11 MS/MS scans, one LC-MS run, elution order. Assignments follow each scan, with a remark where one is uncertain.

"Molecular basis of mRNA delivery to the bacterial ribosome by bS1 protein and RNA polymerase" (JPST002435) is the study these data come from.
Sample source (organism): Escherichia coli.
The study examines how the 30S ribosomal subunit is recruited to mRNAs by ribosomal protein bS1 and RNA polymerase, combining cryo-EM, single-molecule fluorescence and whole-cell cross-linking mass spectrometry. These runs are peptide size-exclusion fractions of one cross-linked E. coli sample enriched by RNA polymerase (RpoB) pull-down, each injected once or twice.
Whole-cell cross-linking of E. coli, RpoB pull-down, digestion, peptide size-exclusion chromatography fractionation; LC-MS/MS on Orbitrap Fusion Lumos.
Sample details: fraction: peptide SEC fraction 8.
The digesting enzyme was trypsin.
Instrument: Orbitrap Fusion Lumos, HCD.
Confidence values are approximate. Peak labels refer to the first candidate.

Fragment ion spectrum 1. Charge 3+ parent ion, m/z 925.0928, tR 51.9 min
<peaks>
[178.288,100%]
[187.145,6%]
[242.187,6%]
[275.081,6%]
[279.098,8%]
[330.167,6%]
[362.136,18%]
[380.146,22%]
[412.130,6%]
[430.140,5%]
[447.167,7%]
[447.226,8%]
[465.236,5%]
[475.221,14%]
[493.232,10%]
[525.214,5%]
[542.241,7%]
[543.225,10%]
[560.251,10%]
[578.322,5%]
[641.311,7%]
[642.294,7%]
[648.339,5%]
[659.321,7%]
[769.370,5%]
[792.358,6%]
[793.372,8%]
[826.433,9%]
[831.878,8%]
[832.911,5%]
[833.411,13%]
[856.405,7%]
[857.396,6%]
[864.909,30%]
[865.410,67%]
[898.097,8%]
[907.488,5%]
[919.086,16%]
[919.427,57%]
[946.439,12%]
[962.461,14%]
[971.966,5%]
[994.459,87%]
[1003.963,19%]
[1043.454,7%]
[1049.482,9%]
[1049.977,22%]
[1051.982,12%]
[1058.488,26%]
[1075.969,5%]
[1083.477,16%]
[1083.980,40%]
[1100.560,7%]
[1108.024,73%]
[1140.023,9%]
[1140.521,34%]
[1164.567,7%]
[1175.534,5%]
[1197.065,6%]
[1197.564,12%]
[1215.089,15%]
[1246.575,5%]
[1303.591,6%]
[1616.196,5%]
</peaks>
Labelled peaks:
ion	m/z
y6	793.372
y10	1175.534
y11	1246.575
y12	1303.591
b4	430.140
b5	543.225
b6	642.294
b4-H2O	412.130
b5-H2O	525.214
precursor-H2O^3+	919.086
Possible sequences:
1. (-17.03)-QGC(+57.02)TIVQPLDM(+15.99)EVGAGTSHPM(+15.99)TC(+57.02)LR | 0.90
Monoisotopic mass: 2772.2339 Da
Explained intensity: 7%
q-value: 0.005
From protein: Glycine--tRNA ligase alpha subunit (glyQ, P67026)
Position in protein: 23-47
Precursor neutral mass: 2772.257 Da

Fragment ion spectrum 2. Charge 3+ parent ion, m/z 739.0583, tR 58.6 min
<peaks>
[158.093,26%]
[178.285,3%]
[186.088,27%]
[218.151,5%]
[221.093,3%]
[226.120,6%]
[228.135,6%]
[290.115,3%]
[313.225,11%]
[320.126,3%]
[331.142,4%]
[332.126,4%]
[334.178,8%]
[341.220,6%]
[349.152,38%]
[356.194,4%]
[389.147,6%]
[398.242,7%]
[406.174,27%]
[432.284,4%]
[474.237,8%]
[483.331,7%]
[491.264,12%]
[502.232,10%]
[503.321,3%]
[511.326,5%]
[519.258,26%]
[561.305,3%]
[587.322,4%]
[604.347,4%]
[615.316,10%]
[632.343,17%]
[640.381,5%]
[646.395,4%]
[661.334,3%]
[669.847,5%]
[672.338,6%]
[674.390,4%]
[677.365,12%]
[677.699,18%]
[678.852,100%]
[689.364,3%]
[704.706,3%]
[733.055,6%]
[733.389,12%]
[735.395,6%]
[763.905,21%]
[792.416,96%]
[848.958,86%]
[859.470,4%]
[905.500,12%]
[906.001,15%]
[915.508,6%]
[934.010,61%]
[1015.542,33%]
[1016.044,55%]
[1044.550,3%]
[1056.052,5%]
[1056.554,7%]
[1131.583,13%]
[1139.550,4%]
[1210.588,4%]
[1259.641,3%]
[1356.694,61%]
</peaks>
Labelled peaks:
ion	m/z
y2	218.151
y4	432.284
y5	503.321
y6	640.381
y8	915.508
y9	1044.550
y10	1131.583
y11	1259.641
y12	1356.694
y12^2+	678.852
y13^2+	735.395
y14^2+	763.905
y15^2+	792.416
y16^2+	848.958
y17^2+	905.500
y18^2+	934.010
y19^2+	1015.542
y19^3+	677.365
b2	186.088
b3	349.152
b4	406.174
b5	519.258
b6	632.343
b7	689.364
b9	859.470
y3-H2O	313.225
y12-H2O^2+	669.847
b3-H2O	331.142
b3-NH3	332.126
b4-NH3	389.147
b5-NH3	502.232
b6-NH3	615.316
b7-NH3	672.338
a2	158.093
a5	491.264
a6	604.347
precursor-H2O^3+	733.055
precursor-NH3^3+	733.389
YG internal	221.093
PQ internal	226.120
LGG internal	228.135
YGI internal	334.178
GILG internal	341.220
y19^3+ iso1	677.699
y17^2+ iso1	906.001
y19^2+ iso1	1016.044
Possible sequences:
1. NAYGILGGIPQSEFQHATIAK | 0.99
Monoisotopic mass: 2214.1433 Da
Explained intensity: 92%
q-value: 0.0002
From protein: Inducible lysine decarboxylase (cadA, P0A9H4)
Position in protein: 267-287
Precursor neutral mass: 2214.153 Da

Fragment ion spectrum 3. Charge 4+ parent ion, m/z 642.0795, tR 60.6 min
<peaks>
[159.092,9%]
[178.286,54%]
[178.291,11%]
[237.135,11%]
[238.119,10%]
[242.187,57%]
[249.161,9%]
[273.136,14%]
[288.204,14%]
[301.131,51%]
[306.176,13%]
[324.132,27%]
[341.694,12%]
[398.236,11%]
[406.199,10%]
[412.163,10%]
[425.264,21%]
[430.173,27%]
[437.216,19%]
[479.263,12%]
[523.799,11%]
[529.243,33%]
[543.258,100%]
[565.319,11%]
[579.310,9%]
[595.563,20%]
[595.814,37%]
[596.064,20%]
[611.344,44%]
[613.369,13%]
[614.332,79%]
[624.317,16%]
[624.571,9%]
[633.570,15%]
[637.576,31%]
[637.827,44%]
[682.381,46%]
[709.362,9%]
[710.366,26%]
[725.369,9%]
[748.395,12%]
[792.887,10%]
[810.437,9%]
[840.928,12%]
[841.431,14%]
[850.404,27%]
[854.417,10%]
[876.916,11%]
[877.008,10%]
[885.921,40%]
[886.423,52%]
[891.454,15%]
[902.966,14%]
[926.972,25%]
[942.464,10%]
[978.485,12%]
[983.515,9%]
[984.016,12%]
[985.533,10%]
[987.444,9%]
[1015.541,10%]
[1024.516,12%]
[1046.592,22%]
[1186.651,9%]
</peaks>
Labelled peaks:
ion	m/z
y2	288.204
y3	425.264
y4	611.344
y4^2+	306.176
y5	682.381
y5^2+	341.694
y6^2+	398.236
y14^2+	840.928
y15^2+	891.454
y16^2+	926.972
y17^2+	983.515
y18^3+	710.366
y20^4+	595.563
y21^4+	624.317
b3	324.132
b4	437.216
b15^2+	850.404
b16^2+	885.921
b17^2+	942.464
b16-H2O^2+	876.916
precursor-H2O^4+	637.576
precursor-NH3^4+	637.827
DHIY internal	529.243
immonium W	159.092
y20^4+ iso1	595.814
y20^4+ iso2	596.064
y21^4+ iso1	624.571
y14^2+ iso1	841.431
b16^2+ iso1	886.423
y17^2+ iso1	984.016
Possible sequences:
1. ADHIYLATDLDREGEAIAWHLR | 0.99
Monoisotopic mass: 2564.2772 Da
Explained intensity: 50%
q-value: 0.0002
From protein: DNA topoisomerase 1 (topA, P06612)
Position in protein: 103-124
Precursor neutral mass: 2564.289 Da

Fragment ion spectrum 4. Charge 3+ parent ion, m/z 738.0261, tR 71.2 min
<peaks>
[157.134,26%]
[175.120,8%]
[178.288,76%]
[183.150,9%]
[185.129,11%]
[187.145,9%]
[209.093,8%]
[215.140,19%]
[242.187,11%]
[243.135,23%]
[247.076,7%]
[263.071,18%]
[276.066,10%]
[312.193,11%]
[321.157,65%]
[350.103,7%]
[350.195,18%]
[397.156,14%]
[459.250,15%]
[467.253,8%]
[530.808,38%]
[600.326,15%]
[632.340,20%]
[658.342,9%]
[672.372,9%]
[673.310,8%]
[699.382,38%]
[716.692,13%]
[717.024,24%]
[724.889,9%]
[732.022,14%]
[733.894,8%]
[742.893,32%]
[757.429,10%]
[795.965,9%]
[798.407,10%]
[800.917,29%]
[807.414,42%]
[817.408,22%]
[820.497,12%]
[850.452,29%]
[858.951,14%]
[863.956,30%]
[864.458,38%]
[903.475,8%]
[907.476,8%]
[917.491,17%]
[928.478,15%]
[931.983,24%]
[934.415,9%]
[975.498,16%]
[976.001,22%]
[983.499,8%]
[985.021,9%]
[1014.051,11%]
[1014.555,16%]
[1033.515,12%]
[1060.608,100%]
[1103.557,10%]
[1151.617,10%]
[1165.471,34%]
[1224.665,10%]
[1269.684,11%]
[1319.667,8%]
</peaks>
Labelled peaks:
ion	m/z
y8	850.452
y9	907.476
y15^2+	800.917
y17^2+	931.983
y18^2+	975.498
b2	263.071
b3	350.103
precursor-CH4SO^3+	716.692
precursor-H2O^3+	732.022
precursor-CH4SO^3+ iso1	717.024
y18^2+ iso1	976.001
Possible sequences:
1. M(+15.99)DSYVDLLQSHGGSMIMLAK | 0.90
Monoisotopic mass: 2211.0374 Da
Explained intensity: 17%
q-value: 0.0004
From protein: Fumarate hydratase class I, anaerobic (fumB, P14407)
Position in protein: 444-463
Precursor neutral mass: 2211.056 Da

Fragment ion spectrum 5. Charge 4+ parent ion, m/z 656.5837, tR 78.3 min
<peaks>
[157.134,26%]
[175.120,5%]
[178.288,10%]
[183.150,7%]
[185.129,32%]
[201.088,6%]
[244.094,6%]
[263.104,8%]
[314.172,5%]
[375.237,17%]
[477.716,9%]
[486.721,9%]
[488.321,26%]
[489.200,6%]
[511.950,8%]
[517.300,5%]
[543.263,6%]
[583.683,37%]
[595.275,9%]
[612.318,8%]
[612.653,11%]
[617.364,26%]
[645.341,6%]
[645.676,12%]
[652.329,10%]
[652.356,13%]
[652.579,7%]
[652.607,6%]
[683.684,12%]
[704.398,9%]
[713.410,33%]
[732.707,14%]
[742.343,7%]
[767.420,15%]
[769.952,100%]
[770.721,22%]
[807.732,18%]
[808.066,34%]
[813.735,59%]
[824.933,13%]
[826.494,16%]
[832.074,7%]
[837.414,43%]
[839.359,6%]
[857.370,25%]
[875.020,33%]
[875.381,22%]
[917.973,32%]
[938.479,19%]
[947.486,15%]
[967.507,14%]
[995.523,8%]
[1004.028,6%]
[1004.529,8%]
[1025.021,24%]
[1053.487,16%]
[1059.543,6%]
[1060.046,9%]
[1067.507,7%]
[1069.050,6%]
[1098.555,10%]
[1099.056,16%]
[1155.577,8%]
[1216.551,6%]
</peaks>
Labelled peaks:
ion	m/z
y5	517.300
y13^2+	767.420
y13^3+	511.950
y14^2+	824.933
y15^2+	917.973
y15^3+	612.318
y16^2+	967.507
y16^3+	645.341
y17^2+	1025.021
y17^3+	683.684
y18^2+	1098.555
y18^3+	732.707
y19^2+	1155.577
y19^3+	770.721
y20^3+	813.735
y21^3+	837.414
b2	185.129
b3	314.172
a2	157.134
precursor-NH3^4+	652.329
y15^3+ iso1	612.653
y16^3+ iso1	645.676
precursor-NH3^4+ iso1	652.579
y18^2+ iso1	1099.056
Possible sequences:
1. IAENFDVWDFRLDKDELGEIAK | 0.90
Monoisotopic mass: 2622.2966 Da
Explained intensity: 40%
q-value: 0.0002
From protein: Methylglyoxal reductase DkgA (dkgA, Q8XBT6)
Position in protein: 238-259
Precursor neutral mass: 2622.306 Da
Probably co-isolated: EEKPEFDPILLRPVDDLELTVR, 4+, precursor 656.61. Ions: y1 175.120, y3 375.237, y4 488.321, y5 617.364, b7 875.381

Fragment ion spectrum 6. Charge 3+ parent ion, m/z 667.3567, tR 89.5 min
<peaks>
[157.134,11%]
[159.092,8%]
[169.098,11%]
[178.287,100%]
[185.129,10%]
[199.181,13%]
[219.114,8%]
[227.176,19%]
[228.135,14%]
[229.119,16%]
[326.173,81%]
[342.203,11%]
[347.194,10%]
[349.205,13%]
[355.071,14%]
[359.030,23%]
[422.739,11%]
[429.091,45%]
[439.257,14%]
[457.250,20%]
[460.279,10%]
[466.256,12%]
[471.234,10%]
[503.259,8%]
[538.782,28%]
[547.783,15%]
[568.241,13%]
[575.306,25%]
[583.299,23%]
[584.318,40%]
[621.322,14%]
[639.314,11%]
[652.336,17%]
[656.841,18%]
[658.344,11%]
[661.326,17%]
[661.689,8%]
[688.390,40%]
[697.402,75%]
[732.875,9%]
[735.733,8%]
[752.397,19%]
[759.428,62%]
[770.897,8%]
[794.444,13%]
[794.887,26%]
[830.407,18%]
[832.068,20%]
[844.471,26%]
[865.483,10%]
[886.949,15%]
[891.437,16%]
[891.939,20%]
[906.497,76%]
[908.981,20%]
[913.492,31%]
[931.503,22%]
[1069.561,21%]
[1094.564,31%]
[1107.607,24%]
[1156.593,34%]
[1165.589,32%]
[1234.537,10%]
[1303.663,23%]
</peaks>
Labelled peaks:
ion	m/z
y3	347.194
y4	460.279
y5	575.306
y6	688.390
y7	759.428
y8	906.497
y9	1069.561
y10	1156.593
y11	1303.663
y11^2+	652.336
b5	471.234
b6	584.318
b7	697.402
b7^2+	349.205
b8	844.471
b8^2+	422.739
b9	931.503
b9^2+	466.256
b10	1094.564
b10^2+	547.783
b11^2+	621.322
b12^2+	656.841
b14^2+	770.897
b9-H2O	913.492
b9-H2O^2+	457.250
b10-H2O^2+	538.782
AL-CO internal	157.134
AL internal	185.129
LI-CO internal	199.181
FA internal	219.114
LI internal	227.176
DL internal	229.119
DLI internal	342.203
Possible sequences:
1. RAGADLIFSYFALDLAEK | 0.99
Monoisotopic mass: 1999.0415 Da
Explained intensity: 54%
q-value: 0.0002
From protein: Delta-aminolevulinic acid dehydratase (hemB, P0ACB2)
Position in protein: 303-320
Precursor neutral mass: 1999.048 Da

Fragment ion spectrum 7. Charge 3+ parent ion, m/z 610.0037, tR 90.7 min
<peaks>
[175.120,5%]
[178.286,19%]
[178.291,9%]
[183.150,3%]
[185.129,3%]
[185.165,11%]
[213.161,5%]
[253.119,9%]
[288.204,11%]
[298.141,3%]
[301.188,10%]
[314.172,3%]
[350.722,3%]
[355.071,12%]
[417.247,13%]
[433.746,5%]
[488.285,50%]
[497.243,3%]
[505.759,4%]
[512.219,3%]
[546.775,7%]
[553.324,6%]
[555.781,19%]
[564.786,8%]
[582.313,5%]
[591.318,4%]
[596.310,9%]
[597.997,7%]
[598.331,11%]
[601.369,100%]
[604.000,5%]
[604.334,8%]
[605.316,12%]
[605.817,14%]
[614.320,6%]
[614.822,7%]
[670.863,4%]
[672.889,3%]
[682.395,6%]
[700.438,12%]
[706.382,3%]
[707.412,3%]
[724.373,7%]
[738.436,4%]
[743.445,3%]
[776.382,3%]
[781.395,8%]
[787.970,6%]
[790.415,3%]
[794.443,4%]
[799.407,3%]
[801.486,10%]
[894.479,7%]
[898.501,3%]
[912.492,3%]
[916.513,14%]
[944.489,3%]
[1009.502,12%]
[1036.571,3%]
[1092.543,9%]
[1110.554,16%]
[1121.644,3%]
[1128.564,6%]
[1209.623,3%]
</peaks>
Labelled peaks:
ion	m/z
y1	175.120
y4	488.285
y5	601.369
y5^2+	301.188
y6	700.438
y6^2+	350.722
y7	801.486
y12-H2O^2+	670.863
b10-H2O	1009.502
b15-NH3^2+	790.415
precursor-H2O^3+	604.000
precursor-H2O^3+ iso1	604.334
Possible sequences:
1. EAVLGMEVTPTVLQKGR | 0.70
Precursor neutral mass: 1826.989 Da

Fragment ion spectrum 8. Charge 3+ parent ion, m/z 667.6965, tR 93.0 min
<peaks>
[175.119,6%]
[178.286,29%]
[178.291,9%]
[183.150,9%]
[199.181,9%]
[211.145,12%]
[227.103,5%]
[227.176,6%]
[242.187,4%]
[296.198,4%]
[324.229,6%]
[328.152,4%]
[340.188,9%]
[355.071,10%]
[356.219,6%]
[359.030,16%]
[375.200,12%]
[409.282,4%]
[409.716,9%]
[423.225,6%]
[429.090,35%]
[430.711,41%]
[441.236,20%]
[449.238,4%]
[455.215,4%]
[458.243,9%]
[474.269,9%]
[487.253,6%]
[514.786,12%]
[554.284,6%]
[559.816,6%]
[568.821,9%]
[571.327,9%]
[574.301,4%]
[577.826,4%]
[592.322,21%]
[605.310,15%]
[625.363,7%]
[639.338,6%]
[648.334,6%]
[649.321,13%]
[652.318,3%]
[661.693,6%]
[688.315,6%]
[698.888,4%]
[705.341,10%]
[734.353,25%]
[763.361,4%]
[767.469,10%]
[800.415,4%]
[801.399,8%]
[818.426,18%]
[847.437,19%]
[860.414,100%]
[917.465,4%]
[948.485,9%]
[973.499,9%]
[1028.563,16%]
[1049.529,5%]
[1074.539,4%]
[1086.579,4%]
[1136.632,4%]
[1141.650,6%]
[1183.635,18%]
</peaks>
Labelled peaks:
ion	m/z
y1	175.119
y3	375.200
y4	474.269
y5	605.310
y6	734.353
y7	847.437
y8	948.485
y9	1049.529
b2	227.176
b3	356.219
b7	767.469
b11-H2O	1136.632
a2	199.181
precursor-H2O^3+	661.693
Possible sequences:
1. LLELQGIANTTLEMVAER | 0.99
Monoisotopic mass: 2000.0612 Da
Explained intensity: 20%
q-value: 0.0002
From protein: HTH-type transcriptional regulator YjdC (yjdC, P0ACU7)
Position in protein: 13-30
Precursor neutral mass: 2000.068 Da

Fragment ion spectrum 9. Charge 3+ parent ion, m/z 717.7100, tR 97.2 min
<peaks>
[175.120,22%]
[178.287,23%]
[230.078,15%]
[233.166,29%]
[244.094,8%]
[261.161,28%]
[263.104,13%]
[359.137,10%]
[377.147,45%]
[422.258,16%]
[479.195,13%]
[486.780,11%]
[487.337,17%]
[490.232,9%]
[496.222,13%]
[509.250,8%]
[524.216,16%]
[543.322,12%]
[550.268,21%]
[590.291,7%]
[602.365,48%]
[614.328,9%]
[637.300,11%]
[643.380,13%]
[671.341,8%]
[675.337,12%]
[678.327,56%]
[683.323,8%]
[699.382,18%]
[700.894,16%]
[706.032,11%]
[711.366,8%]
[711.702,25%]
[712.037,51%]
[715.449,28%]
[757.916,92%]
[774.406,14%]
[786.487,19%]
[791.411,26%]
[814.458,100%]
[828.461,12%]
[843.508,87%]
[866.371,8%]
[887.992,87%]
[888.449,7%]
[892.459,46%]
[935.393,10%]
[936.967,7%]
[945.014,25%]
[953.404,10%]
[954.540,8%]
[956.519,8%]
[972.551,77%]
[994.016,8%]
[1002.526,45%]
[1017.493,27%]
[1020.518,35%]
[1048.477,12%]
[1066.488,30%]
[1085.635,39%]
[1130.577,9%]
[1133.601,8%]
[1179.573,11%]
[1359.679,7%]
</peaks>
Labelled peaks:
ion	m/z
y1	175.120
y4	487.337
y5	602.365
y6	715.449
y7	786.487
y8	843.508
y8^2+	422.258
y9	972.551
y9^2+	486.780
y10	1085.635
y10^2+	543.322
y12^2+	643.380
y13^2+	700.894
y14^2+	757.916
y15^2+	814.458
y16^2+	887.992
y17^2+	945.014
y9-H2O	954.540
b3-NH3	359.137
b8-NH3	935.393
b9-NH3	1048.477
precursor-NH3^3+	711.702
ND internal	230.078
FIND internal	490.232
precursor-NH3^3+ iso1	712.037
Possible sequences:
1. FNNFINDSLLEGAIDALKR with an M+1 precursor | 0.90
Monoisotopic mass: 2149.1168 Da
Explained intensity: 55%
Precursor neutral mass: 2150.108 Da (M+1 peak)
Probably co-isolated: IFVDEAVNELQTIQDM(+15.99)LR, 3+, precursor 717.37. Ions: b2 261.161, y4 550.268, b6 675.337, y5 678.327, b7 774.406, y6 791.411, b8 888.449, y7 892.459, b9 1017.493, y8 1020.518, b10 1130.577, y9 1133.601, b12 1359.679

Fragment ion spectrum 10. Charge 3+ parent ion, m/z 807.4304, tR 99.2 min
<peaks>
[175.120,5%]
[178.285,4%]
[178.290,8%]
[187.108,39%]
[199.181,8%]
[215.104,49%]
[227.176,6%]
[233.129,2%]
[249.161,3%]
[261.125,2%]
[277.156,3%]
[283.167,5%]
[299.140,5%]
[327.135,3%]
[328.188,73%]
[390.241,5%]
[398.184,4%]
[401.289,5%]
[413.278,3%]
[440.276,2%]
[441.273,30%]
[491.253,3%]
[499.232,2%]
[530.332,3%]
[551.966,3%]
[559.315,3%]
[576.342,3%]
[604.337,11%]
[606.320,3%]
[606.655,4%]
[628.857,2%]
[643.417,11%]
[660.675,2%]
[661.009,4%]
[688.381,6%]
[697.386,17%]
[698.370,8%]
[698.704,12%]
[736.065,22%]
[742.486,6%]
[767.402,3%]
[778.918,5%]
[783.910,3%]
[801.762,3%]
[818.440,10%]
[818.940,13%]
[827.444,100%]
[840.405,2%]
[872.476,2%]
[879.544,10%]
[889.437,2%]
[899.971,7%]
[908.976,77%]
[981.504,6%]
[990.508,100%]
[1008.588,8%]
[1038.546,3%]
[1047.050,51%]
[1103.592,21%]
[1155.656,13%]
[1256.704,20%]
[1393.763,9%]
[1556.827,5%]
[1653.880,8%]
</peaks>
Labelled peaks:
ion	m/z
y1	175.120
y3	401.289
y4	530.332
y5	643.417
y6	742.486
y7	879.544
y7^2+	440.276
y8	1008.588
y9	1155.656
y10	1256.704
y10^2+	628.857
y11	1393.763
y11^2+	697.386
y12	1556.827
y12^2+	778.918
y13	1653.880
y13^2+	827.444
y14^2+	908.976
y15^2+	990.508
y16^2+	1047.050
y16^3+	698.370
y17^2+	1103.592
y17^3+	736.065
b2	215.104
b3	328.188
b4	441.273
b5	604.337
b6	767.402
b14^2+	889.437
y11-H2O^2+	688.381
y13-H2O^2+	818.440
y14-H2O^2+	899.971
y15-H2O^2+	981.504
y16-NH3^2+	1038.546
a2	187.108
a4	413.278
a5	576.342
precursor-NH3^3+	801.762
LL-CO internal	199.181
LL internal	227.176
YP-CO internal	233.129
LY-CO internal	249.161
YP internal	261.125
LY internal	277.156
YY-CO internal	299.140
YY internal	327.135
LLY internal	390.241
PYH internal	398.184
PYHT internal	499.232
y16^3+ iso1	698.704
y13-H2O^2+ iso1	818.940
Possible sequences:
1. DVLLYYPYHTFEHVLELLR | 0.99
Monoisotopic mass: 2419.2576 Da
Explained intensity: 95%
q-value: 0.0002
From protein: Polyphosphate kinase (ppk, P0A7B2)
Position in protein: 340-358
Precursor neutral mass: 2419.269 Da

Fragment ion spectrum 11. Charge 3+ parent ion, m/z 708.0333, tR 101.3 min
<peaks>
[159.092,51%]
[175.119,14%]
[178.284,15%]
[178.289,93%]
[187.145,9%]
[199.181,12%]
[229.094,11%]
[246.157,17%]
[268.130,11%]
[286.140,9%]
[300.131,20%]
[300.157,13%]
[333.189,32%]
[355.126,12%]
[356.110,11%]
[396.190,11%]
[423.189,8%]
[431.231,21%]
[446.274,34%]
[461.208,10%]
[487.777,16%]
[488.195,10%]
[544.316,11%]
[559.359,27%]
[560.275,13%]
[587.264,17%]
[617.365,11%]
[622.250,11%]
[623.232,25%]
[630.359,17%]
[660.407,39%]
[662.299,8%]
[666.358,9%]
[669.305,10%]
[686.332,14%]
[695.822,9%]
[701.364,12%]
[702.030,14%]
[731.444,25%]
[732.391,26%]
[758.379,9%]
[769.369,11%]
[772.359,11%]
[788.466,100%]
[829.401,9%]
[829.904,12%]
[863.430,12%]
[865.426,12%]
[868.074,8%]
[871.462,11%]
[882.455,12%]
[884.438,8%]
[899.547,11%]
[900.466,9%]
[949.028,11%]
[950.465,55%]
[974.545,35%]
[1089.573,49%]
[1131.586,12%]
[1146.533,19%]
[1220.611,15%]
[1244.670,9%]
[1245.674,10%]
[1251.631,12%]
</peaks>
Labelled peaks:
ion	m/z
y1	175.119
y5	617.365
y6	732.391
y7	863.430
y8	950.465
y11	1251.631
b3	286.140
b7	758.379
b8	871.462
b3-H2O	268.130
precursor-H2O^3+	702.030
Possible sequences:
1. GVEMVEILSTLSMDIDTLR | 0.90
Monoisotopic mass: 2121.0697 Da
Explained intensity: 15%
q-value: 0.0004
From protein: GTP pyrophosphokinase (relA, P0AG22)
Position in protein: 59-77
Precursor neutral mass: 2121.078 Da
Probably co-isolated: NNAGMVVTLMDWGATLLSAR, 3+, precursor 707.36. Ions: b2 229.094, y2 246.157, b3 300.131, y3 333.189, y4 446.274, b5 488.195, y5 559.359, b6 587.264, y6 660.407, b7 686.332, y7 731.444, y8 788.466, b9 900.466, y9 974.545, y10 1089.573, b11 1146.533, y11 1220.611